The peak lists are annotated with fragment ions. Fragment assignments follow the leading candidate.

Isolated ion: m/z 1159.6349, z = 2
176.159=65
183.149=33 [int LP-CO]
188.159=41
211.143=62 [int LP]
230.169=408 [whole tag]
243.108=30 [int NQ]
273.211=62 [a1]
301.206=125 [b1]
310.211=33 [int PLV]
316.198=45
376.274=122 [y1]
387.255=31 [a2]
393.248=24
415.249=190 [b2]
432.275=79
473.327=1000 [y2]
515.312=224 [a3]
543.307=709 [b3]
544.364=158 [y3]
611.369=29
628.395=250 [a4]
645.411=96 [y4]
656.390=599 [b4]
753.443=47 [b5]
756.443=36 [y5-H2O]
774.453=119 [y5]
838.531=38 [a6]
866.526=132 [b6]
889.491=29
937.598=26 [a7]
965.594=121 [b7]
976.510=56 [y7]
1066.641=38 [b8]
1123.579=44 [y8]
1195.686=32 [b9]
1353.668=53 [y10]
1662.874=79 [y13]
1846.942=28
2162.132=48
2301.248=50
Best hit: [TMT6plex]-ANQLPLVTEFSDETAPK[TMT6plex] [99%]
Modifications: a TMT 6/10/11-plex tag on the N-terminus and a TMT 6/10/11-plex tag on K17; Calculated mass: 2317.2571 Da; Share of listed intensity explained: 92%; Bond coverage: 15 of 16; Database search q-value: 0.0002; Protein match: Protein disulfide-isomerase (NEMVEDRAFT_v1g118540, A7SHH5); Location: 227-243; Protein's organism: Nematostella vectensis; Measured neutral mass: 2317.255 Da; Stretches of unproven order: S11-D12

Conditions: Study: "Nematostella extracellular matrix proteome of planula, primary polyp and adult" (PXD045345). Sample species: Nematostella vectensis. Conditions of this sample: material: decellularized mesoglea (extracellular matrix). Enzyme used for proteolysis: trypsin. MS used: Q Exactive.